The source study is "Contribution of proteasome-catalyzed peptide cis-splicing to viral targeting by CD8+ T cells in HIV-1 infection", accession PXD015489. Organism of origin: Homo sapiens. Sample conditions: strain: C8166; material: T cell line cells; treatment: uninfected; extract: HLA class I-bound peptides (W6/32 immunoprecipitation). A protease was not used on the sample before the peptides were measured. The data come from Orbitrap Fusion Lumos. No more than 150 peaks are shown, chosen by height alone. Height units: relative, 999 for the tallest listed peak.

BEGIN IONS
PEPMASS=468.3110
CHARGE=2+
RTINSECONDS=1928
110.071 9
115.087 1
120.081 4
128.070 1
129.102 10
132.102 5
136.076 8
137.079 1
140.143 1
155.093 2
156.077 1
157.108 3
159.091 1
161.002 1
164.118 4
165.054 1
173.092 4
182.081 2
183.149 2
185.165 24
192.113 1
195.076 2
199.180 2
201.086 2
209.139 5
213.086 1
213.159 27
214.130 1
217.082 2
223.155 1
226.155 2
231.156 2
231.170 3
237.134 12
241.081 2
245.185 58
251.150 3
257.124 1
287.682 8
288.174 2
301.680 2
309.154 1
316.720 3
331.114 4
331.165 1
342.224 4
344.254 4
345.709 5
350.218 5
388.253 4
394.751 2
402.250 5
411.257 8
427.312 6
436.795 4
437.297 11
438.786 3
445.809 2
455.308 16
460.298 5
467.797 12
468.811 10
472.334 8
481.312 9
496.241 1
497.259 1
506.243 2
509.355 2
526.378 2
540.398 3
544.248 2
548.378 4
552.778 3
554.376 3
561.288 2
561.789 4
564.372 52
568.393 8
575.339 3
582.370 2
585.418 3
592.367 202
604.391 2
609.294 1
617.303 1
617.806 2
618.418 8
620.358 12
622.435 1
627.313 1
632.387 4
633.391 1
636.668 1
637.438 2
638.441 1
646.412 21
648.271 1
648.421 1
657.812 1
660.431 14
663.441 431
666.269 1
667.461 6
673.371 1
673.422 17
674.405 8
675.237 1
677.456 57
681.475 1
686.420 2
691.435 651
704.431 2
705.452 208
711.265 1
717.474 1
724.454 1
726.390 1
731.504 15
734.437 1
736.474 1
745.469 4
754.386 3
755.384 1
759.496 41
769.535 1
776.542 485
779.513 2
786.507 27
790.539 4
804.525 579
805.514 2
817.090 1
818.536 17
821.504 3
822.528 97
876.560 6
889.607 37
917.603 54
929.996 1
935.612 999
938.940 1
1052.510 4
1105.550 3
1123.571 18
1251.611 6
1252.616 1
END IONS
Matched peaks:
| m/z | ion |
|---|---|
| 132.10 | y1 +L |
| 245.19 | y2 +L |
| 344.25 | y3 +V |
| 481.31 | y4 +H |
| 779.51 | y7 +GKL |
| 214.13 | b2 +RG |
| 342.22 | b3 +K |
| 455.31 | b4 +L |
| 592.37 | b5 +H |
| 691.44 | b6 +V |
| 804.53 | b7 +L |
| 437.30 | b4-H2O |
| 575.34 | b5-NH3 |
| 287.68 | b5-H2O^2 |
| 288.17 | b5-NH3^2 |
| 673.42 | b6-H2O |
| 674.41 | b6-NH3 |
| 786.51 | b7-H2O |
| 427.31 | a4 |
| 564.37 | a5 |
| 663.44 | a6 |
| 935.61 | p |
| 350.22 | internal LHV |
| 110.07 | imm. H |
Plausible peptides:
  RGKLHVLL | moderate
  GRKIHVIL | very low
Measured neutral mass: 934.607 Da